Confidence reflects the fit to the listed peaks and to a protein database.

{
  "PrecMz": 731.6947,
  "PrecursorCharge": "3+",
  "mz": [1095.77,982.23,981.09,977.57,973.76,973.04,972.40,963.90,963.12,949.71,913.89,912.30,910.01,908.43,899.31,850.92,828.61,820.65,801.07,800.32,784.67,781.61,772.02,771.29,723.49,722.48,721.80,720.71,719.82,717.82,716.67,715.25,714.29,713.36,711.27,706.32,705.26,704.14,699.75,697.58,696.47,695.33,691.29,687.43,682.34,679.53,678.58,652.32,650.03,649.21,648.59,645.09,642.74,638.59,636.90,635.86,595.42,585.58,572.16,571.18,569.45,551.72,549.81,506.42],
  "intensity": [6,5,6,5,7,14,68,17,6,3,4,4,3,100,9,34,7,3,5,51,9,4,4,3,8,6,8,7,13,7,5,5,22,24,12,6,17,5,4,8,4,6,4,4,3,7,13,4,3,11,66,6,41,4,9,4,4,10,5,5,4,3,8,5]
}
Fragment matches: y(7) 687.43, y(8) +P 784.67, y(10) 2+ +AR 506.42, y(11) 2+ +S 549.81, y(12) 2+ +A 585.58, y(13) 2+ +W 678.58, y(16) 2+ +GDA 800.32, y(17) 2+ +T 850.92, y(18) 2+ +D 908.43, y(19) 2+ +Q 972.40, y(19) 3+ 648.59, b(6) 652.32, b(13) 2+ 705.26
First choice: SYQDTGDAWASARPTIVAGAR
Conf.: 0.99
Elemental formula: C94H145N29O32
Theoretical neutral mass: 2192.0610 Da
Matched intensity: 51%
Bond coverage: 11 of 20
Taxon: Selaginella moellendorffii
Measured neutral mass: 2192.062 Da
Order not shown by the fragments: S1-Y2, D7-A8, A12-R13, T15-R21

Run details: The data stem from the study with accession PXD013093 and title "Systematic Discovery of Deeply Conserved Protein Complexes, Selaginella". The specimen is from Selaginella moellendorffii. Recorded for this sample: run type: fraction series; material: green tissue; extract: native protein extract, size exclusion chromatography; fraction: SEC fraction 40. The digest was prepared with trypsin. Instrument = Orbitrap Fusion Lumos. MS2 resolution: low (0.5 m/z tolerance).